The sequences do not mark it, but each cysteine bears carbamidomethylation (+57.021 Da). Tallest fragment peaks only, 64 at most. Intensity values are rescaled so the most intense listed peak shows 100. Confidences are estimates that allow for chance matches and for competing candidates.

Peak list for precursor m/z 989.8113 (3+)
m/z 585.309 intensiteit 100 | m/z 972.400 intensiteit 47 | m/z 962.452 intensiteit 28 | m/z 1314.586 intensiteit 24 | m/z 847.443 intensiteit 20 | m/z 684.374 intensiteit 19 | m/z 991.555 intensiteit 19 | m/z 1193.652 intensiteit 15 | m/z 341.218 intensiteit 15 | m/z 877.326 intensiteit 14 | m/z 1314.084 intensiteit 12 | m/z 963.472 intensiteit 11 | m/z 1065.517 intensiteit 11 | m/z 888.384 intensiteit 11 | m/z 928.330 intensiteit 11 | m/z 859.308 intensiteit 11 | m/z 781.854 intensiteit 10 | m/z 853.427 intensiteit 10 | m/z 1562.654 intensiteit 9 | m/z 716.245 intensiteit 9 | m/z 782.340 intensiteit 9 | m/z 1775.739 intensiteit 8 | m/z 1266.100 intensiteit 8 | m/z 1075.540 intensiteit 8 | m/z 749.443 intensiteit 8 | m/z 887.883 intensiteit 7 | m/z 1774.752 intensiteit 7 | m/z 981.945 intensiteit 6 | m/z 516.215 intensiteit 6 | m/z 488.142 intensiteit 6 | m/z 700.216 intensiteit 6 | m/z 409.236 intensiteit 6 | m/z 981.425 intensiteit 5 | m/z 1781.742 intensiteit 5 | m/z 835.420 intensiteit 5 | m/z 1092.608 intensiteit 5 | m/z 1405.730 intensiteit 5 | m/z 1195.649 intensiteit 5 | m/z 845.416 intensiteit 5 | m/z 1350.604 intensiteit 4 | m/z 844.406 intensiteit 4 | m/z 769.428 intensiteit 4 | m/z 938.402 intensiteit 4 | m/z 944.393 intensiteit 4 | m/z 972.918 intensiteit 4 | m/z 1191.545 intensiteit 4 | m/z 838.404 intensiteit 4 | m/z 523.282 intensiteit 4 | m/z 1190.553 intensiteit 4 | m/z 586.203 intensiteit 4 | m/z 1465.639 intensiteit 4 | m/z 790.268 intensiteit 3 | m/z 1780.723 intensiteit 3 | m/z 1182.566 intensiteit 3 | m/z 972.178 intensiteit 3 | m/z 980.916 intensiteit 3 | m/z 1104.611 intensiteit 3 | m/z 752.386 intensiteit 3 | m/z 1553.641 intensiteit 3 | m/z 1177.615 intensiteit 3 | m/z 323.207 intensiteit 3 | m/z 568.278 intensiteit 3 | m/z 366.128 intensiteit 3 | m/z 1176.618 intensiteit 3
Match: NILPPTINQTTPDPDCDLDYVPNQAR
Posterior probability: 99%
Modifications: only the fixed ones
Precursor mass error: +1.4 ppm
Share of listed intensity explained: 56%
Backbone bonds with an ion: 13 of 25
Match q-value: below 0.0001
Precursor neutral mass: 2966.412 Da
Residues whose order the peaks leave open: N1-L3, P4-I7, N8-Q9, P12-D13, C16-D17, P22-R26
Peak identities: 585.31 (y5), 684.37 (y6), 847.44 (y7), 962.45 (y8), 1075.54 (y9), 1350.60 (y11), 1465.64 (y12), 781.85 (y13 2+), 1774.75 (y15), 887.88 (y15 2+), 938.40 (y16 2+), 1314.08 (y23 2+), 341.22 (b3), 749.44 (b7), 991.56 (b9), 1092.61 (b10), 1193.65 (b11), 1405.73 (b13), 568.28 (y5-NH3), 323.21 (b3-H2O), 1176.62 (b11-NH3), 488.14 (int. DPDC), 523.28 (int. PPTIN), 888.38 (y15 2+ iso1), 1177.62 (b11-NH3 iso1), 1314.59 (y23 2+ iso1)

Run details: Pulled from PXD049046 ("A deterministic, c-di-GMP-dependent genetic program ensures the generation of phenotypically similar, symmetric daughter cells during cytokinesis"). The sample under study is from Myxococcus xanthus. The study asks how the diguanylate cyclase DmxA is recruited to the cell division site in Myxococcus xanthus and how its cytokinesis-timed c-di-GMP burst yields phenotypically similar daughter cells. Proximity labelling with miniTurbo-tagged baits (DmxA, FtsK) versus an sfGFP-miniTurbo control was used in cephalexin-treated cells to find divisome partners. Recorded for this sample: material: cells; treatment: biotin 100 µM and cephalexin 35 µg/ml; time: 4 h; medium: 1% CTT liquid medium; extract: streptavidin enrichment of biotinylated proteins, on-bead tryptic digest. Digest: trypsin. The fragmentation method was HCD, and the measurements were made on Orbitrap Exploris 480.